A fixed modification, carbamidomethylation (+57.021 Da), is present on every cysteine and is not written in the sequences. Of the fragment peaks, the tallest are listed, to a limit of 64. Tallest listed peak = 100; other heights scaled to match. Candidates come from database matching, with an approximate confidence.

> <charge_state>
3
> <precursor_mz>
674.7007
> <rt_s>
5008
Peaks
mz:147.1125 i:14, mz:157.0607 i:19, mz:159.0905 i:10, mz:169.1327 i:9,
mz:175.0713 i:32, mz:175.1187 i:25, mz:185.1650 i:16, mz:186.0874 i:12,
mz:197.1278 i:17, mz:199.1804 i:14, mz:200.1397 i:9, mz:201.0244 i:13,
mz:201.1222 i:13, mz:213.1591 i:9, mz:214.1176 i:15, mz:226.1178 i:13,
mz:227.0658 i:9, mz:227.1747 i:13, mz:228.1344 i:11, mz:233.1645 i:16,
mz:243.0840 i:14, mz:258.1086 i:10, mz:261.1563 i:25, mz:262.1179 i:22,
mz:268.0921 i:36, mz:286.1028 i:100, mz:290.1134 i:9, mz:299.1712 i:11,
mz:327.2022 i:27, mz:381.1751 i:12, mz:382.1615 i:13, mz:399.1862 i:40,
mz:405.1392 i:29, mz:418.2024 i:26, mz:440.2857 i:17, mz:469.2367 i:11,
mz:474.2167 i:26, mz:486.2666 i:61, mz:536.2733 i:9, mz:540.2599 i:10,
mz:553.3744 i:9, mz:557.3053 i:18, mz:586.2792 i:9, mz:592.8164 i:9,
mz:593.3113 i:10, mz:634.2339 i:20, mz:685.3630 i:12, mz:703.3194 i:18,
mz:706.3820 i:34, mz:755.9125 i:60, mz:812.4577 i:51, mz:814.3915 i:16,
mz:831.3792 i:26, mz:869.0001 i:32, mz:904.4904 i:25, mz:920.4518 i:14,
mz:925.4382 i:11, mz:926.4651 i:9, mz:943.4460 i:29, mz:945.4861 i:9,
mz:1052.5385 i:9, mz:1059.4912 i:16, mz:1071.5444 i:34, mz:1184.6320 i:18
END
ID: (+42.01)-DQLIVNLLKEEQAPQNK, more likely than not
Annotated peaks: 147.1125 y1, 185.1650 internal-IV-CO, 199.1804 internal-LI-CO, 200.1397 internal-NL-CO, 213.1591 internal-IV, 214.1176 internal-VN, 226.1178 internal-PQ, 227.1747 internal-LI, 228.1344 internal-NL, 258.1086 a2, 261.1563 y2, 268.0921 b2-H2O, 286.1028 b2, 327.2022 internal-IVN, 381.1751 b3-H2O, 382.1615 b3-NH3, 399.1862 b3, 440.2857 internal-LIVN, 469.2367 y4-NH3, 486.2666 y4, 536.2733 y9 2+, 557.3053 y5, 592.8164 y10 2+, 685.3630 y6, 706.3820 y12 2+, 755.9125 y13 2+, 812.4577 y14 2+, 869.0001 y15 2+, 925.4382 y8-H2O, 943.4460 y8, 1071.5444 y9, 1184.6320 y10

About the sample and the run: The sample analysed here came from Mus musculus. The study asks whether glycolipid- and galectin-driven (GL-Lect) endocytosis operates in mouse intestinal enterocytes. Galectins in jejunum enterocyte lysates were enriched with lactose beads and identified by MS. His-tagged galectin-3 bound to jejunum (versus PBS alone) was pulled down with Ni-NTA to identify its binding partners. Experimental condition: strain: C57BL/6; material: jejunum enterocytes. Protein cleavage by trypsin. Precursors were fragmented using HCD.